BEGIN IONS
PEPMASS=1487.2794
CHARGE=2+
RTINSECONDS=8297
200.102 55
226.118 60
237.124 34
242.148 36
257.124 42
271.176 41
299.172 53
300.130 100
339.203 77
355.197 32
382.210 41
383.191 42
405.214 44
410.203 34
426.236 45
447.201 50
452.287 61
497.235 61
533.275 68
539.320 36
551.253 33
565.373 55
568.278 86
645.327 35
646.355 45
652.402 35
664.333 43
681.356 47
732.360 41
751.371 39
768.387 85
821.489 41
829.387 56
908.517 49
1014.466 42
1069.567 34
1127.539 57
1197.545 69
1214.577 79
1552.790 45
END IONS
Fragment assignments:
237.124  y2
300.130  b3
447.201  b4
829.387  b8
1014.466  b10
1127.539  b11
1214.577  b12
1552.790  b15
1197.545  b12-NH3
200.102  int(AAG)
242.148  int(IGA)
257.124  int(GAQ)
299.172  int(NAL)
339.203  int(PQI)
383.191  int(PEGV)
405.214  int(QYI)
426.236  int(LSPQ)
452.287  int(PQII)
497.235  int(PEGVN)
533.275  int(QYIQ)
565.373  int(PQIII)
568.278  int(PEGVNA)
Top candidate: GNQFPEGVNALSPQIIIGAQYIQAAGVAF
How sure: very likely
PTMs: none
Chemical formula: C136H209N35O40
Theoretical neutral mass: 2972.5396 Da
Mass error: +1.6 ppm
Bonds covered: 8 of 28
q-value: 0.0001
Protein's organism: Staphylococcus aureus
Residues the ladder does not order: G1-Q3, P5-V8, N9-A10, P13-I15, I16-V27, A28-F29

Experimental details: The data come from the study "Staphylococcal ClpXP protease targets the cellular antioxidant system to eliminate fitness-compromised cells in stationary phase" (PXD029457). The analysed material came from Staphylococcus aureus. The proteins had been digested by trypsin. The spectra were recorded on Orbitrap Fusion Lumos.